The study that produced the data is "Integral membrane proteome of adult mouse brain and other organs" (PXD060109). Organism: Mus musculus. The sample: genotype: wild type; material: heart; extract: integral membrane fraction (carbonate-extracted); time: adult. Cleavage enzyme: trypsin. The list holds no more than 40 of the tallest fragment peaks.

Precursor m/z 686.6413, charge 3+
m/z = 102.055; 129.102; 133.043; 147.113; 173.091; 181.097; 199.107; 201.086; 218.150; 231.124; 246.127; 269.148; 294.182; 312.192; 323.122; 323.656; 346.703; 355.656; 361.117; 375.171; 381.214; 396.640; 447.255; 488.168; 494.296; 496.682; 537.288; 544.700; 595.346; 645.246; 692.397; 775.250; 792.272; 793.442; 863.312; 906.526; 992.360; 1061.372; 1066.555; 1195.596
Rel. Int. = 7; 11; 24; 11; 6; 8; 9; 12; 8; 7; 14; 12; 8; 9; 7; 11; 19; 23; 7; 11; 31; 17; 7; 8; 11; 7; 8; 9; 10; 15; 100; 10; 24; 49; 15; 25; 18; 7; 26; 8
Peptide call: KHNNC(triox)M(ox)AEC(cam)LTPTIYAK (favoured)
Measured neutral mass: 2056.902 Da
Annotated peaks:
- 692.397: y6
- 793.442: y7
- 381.214: y3
- 1066.555: y9
- 906.526: y8
- 792.272: b6
- 133.043: immonium C(cam)
- 346.703: y6++
- 992.360: b8
- 396.640: b6++
- 863.312: b7
- 645.246: b5
- 201.086: AE internal
- 129.102: y1-H2O
- 494.296: y4
- 147.113: y1
- 375.171: C(cam)LT internal
- 595.346: y5
- 775.250: b6-NH3
- 199.107: TP internal
- 312.192: LTP internal
- 1195.596: y10
- 488.168: b8-NH3++
- 218.150: y2
- 294.182: LTP-H2O internal
- 181.097: TP-H2O internal
- 361.117: AEC(cam) internal
- 323.122: b5++
- 496.682: b8++
- 102.055: immonium E
- 173.091: AE-CO internal